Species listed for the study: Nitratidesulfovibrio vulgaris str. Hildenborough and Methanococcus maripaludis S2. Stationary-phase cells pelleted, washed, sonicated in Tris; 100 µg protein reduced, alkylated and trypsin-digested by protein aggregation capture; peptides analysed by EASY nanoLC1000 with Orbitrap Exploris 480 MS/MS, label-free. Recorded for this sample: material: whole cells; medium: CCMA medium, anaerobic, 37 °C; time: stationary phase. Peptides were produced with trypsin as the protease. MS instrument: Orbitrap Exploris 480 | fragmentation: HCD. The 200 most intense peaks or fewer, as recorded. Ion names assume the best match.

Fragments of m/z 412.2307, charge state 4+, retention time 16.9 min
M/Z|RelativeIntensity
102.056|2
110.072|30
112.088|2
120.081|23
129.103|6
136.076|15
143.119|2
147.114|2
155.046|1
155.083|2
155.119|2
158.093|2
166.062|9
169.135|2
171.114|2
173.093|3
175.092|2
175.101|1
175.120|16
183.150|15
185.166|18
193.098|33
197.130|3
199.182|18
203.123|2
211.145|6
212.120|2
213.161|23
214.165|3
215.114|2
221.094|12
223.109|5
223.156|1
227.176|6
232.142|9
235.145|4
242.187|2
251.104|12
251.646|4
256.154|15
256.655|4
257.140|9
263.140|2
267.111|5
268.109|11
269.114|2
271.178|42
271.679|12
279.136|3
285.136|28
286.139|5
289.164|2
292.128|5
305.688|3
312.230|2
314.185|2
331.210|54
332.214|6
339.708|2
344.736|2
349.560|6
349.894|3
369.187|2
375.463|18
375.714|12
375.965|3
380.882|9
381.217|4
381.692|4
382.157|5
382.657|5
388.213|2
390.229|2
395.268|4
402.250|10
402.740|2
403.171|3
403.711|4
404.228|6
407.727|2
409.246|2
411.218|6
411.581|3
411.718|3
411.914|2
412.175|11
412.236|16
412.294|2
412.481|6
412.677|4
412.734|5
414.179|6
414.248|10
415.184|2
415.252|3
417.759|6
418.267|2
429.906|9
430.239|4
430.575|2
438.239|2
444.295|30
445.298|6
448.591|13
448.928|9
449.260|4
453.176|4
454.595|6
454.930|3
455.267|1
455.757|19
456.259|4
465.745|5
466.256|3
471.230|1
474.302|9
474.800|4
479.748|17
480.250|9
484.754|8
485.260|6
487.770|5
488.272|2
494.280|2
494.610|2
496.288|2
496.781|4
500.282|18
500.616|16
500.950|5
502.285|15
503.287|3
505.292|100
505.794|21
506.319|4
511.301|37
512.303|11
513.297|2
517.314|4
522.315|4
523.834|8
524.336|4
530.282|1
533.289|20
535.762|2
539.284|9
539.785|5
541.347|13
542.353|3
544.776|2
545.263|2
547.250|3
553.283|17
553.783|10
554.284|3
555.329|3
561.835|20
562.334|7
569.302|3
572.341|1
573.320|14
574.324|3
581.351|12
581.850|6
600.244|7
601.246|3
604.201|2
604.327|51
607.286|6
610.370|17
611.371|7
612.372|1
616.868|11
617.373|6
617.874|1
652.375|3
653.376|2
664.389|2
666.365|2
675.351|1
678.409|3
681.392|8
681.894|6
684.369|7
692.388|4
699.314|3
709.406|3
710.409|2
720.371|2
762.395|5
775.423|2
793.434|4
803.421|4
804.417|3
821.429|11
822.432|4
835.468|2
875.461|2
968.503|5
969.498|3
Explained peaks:
mz,ion
331.210,y3
271.178,y5 2+
444.295,y4
110.072,immonium H
285.136,b2
120.081,immonium F
500.282,y13 3+
375.463,y13 4+
553.283,b9 2+
500.616,y13 3+ M+1
175.120,y1
541.347,y5
271.679,y5 2+ M+1
375.714,y13 4+ M+1
581.351,y10 2+
616.868,y11 2+
553.783,b9 2+ M+1
257.140,a2
474.302,y8 2+
232.142,y2
681.392,y12 2+
484.754,b8 2+
523.834,y9 2+
600.244,b5
332.214,y3 M+1
349.560,y9 3+
417.759,y7 2+
581.850,y10 2+ M+1
414.179,b3
445.298,y4 M+1
485.260,b8 2+ M+1
454.595,y12 3+
681.894,y12 2+ M+1
617.373,y11 2+ M+1
500.950,y13 3+ M+2
968.503,b8
286.139,internal ADV
474.800,y8 2+ M+1
453.176,internal HEAD
524.336,y9 2+ M+1
506.319,internal VIRH
349.894,y9 3+ M+1
454.930,y12 3+ M+1
678.409,y6
375.965,y13 4+ M+2
542.353,y5 M+1
554.284,b9 2+ M+2
601.246,b5 M+1
699.314,b6
969.498,b8 M+1
544.776,b9-NH3 2+
112.088,immonium R-NH3
215.114,y2-NH3
369.187,b9 3+
158.093,y1-NH3
339.708,y6 2+
409.246,y7-NH3 2+
415.184,internal EADV
314.185,y3-NH3
102.056,immonium E
407.727,prec-H2O 4+
455.267,y12 3+ M+2
617.874,y11 2+ M+2
572.341,y10-H2O 2+
Rank 1: FHEADVIRHPLVGR, 99%
Theoretical neutral mass: 1644.8849 Da | Error: +5.4 ppm | Matched intensity: 37% | Bond coverage: 13 of 13 | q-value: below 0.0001 | From protein: PhoH-like protein (DVU_1881, Q72AV9) | Residues: 309-322 | Protein's organism: Nitratidesulfovibrio vulgaris | Neutral mass: 1644.894 Da | Order not fixed by the main ion series: none
Looks chimeric with: GYAMLNR [z=2] - b2 221.094, y2 289.164, b3 292.128, y3 402.250, y4 533.289, y5 604.327